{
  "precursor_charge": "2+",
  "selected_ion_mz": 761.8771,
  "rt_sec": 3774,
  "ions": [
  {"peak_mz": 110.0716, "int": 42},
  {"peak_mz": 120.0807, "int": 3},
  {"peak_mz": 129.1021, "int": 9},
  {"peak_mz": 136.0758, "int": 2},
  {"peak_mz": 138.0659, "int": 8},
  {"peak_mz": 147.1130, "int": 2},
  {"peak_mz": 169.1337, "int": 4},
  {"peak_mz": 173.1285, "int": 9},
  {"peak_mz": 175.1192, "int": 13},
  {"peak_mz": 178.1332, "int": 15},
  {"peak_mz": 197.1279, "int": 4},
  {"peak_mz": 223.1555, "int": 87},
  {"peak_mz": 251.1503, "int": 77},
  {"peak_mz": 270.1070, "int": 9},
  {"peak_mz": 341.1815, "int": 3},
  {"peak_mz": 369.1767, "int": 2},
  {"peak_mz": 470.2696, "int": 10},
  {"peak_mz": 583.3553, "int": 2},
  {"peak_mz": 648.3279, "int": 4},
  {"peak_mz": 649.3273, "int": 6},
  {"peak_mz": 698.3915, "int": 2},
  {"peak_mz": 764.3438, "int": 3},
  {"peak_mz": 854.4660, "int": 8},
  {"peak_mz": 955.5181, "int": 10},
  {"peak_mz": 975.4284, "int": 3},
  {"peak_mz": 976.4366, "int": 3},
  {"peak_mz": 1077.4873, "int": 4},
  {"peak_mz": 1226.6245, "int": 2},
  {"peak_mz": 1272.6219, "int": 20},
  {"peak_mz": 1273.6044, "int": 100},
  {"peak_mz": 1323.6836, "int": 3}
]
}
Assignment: HLPVTPDDTWWR 90%
Modified residues: none
Calculated monoisotopic mass: 1521.7365 Da
Bond coverage: 4 of 11
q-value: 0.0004
From protein: NH(3)-dependent NAD(+) synthetase (nadE, A0AAJ6APX8)
Observed mass: 1521.740 Da
Residues whose order the peaks leave open: H1-L2, P3-T5, P6-D8, T9-W11
Marked peaks:
a2	223.1555
b2	251.1503
immonium H	110.0716
y10	1272.6219
y1	175.1192
PV internal	197.1279
y4	648.3279
PV-CO internal	169.1337
y7 13C	976.4366
y7	975.4284
Probable second peptide in the scan: SLPGDVTGVDLPPTR/2 at m/z 762.41, with y4 470.2696, y5 583.3553, y9 955.5181, y13 1323.6836

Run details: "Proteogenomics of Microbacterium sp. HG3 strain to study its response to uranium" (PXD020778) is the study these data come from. Species: Microbacterium sp. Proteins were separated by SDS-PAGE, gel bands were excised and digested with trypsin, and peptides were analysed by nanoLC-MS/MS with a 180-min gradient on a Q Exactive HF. The sample: strain: HG3. For digestion, trypsin was used. Instrument: Q Exactive HF.